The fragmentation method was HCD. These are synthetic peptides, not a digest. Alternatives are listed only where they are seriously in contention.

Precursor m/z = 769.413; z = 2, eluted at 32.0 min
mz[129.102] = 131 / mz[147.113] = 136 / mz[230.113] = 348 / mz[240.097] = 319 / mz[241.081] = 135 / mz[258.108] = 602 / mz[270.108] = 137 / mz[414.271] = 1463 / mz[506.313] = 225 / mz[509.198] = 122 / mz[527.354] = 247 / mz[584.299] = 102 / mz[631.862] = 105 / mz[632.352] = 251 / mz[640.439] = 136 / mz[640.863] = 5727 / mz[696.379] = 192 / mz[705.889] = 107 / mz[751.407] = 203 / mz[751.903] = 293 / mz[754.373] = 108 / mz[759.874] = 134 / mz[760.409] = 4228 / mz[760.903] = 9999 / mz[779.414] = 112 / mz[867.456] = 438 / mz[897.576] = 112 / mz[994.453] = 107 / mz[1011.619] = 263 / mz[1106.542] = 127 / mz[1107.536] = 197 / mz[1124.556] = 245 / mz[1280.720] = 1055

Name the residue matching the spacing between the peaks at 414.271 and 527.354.
For a gap of 113.083, the match is leucine or isoleucine (L/I), with residue mass 113.084.

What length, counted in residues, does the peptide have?
14 amino acid residues.

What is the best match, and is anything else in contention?
1. QEPGDNKEILPGLK | very strong

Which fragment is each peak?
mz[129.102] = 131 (y1-18) / mz[147.113] = 136 (y1) / mz[230.113] = 348 (a2) / mz[240.097] = 319 (b2-18) / mz[241.081] = 135 (b2-17) / mz[258.108] = 602 (b2) / mz[270.108] = 137 (int. PGD) / mz[414.271] = 1463 (y4) / mz[506.313] = 225 (y9^2) / mz[509.198] = 122 (b5-18) / mz[527.354] = 247 (y5) / mz[584.299] = 102 (n/a) / mz[631.862] = 105 (y12-18^2) / mz[632.352] = 251 (y12-17^2) / mz[640.439] = 136 (y6) / mz[640.863] = 5727 (y12^2) / mz[696.379] = 192 (y13-18^2) / mz[705.889] = 107 (n/a) / mz[751.407] = 203 (n/a) / mz[751.903] = 293 (n/a) / mz[754.373] = 108 (n/a) / mz[759.874] = 134 (n/a) / mz[760.409] = 4228 (prec-18^2) / mz[760.903] = 9999 (prec-17^2) / mz[779.414] = 112 (n/a) / mz[867.456] = 438 (n/a) / mz[897.576] = 112 (y8) / mz[994.453] = 107 (b9-17) / mz[1011.619] = 263 (y9) / mz[1106.542] = 127 (b10-18) / mz[1107.536] = 197 (b10-17) / mz[1124.556] = 245 (b10) / mz[1280.720] = 1055 (y12)

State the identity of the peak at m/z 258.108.
Peak m/z 258.108 -> b2: the first 2 residues (QE), charge 1+.

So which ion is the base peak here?
That peak, m/z 760.903, is prec-17^2: the whole peptide after loss of ammonia.

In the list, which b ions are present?
b2 and b10.

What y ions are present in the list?
y1, y4, y5, y6, y8, y9 and y12.